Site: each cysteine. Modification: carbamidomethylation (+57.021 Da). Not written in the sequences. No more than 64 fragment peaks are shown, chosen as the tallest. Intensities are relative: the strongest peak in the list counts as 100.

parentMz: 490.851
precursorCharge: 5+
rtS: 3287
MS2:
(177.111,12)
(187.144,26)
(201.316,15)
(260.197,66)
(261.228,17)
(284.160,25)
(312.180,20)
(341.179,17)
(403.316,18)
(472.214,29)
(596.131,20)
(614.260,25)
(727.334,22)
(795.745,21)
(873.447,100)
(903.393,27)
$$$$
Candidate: QCKEELDFIISTIPTHYDLK - 60%
Assigned peaks:
260.197	y2
873.447	y7
903.393	b7
614.260	internal PTHYD

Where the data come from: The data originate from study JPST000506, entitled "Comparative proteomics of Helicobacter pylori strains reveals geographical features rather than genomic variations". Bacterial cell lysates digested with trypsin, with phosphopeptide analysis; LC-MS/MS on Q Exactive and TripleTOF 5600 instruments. The sample: organism: Helicobacter pylori. Protein cleavage by trypsin.